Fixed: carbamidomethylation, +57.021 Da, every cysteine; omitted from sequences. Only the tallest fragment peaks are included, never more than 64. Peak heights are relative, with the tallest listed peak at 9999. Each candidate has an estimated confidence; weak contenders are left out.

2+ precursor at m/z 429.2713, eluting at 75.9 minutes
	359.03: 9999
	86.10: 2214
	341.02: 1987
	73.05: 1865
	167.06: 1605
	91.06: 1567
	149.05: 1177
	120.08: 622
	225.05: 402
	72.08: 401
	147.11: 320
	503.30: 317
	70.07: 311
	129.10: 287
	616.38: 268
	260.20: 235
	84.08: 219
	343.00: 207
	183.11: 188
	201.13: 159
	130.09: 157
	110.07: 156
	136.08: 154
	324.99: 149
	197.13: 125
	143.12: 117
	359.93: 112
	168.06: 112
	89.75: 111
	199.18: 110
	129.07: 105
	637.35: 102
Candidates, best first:
1. AGLIGWLK - 85%
2. other - 15%
Mods: none; Chemical formula: C42H68N10O9; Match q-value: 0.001; Protein match: Nucleolar pre-ribosomal-associated protein 1 (URB1, O60287); Residues: 2119-2126; Protein's organism: Homo sapiens; Precursor neutral mass: 856.528 Da; Termini: one end was not made by the enzyme
Annotated peaks: 84.08: K-NH3 immonium | 86.10: L/I immonium | 129.07: b2 | 129.10: y1-H2O | 130.09: y1-NH3 | 147.11: y1 | 260.20: y2 | 503.30: y4 | 616.38: y5

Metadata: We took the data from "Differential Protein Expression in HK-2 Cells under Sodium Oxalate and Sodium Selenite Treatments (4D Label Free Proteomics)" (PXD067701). The sample analysed here came from Homo sapiens. Conditions of this sample: strain: HK-2; material: cells. Peptides were generated by digestion with trypsin. Acquired on Q Exactive with HCD.